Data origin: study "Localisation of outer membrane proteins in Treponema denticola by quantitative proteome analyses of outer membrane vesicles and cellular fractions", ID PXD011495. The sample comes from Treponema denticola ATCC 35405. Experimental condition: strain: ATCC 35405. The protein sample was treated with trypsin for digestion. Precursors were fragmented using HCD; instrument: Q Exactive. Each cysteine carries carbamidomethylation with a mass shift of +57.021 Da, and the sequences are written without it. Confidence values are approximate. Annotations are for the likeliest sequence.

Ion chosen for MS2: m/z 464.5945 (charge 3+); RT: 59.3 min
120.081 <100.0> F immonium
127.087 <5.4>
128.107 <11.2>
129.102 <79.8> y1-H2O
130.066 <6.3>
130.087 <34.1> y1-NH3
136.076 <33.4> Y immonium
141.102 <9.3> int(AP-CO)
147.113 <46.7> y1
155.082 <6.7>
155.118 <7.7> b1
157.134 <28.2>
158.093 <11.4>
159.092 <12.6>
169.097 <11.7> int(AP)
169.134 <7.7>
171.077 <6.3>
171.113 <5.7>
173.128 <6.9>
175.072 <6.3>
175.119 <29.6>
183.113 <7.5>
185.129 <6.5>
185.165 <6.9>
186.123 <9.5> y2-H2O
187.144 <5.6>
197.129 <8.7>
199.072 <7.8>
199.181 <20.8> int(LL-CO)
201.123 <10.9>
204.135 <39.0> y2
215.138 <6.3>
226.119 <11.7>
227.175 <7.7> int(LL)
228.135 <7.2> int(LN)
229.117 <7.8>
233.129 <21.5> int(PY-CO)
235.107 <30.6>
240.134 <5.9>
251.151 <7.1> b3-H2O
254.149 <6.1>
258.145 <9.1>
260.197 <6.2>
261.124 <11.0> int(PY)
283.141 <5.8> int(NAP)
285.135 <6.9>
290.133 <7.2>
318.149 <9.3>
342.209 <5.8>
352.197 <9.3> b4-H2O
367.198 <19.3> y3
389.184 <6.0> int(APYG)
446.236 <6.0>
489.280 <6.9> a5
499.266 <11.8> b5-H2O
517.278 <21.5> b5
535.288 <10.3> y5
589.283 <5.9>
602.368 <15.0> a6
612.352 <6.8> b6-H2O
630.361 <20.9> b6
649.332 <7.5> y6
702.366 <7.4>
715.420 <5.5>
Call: (+26)-KGGTFLLNAPYGK 90%
Modified residues: an acetaldehyde adduct on the N-terminus; Error: +0.6 ppm; Backbone bonds with an ion: 8 of 12; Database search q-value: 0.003; Order taken from the database: G2-F5, A9-P10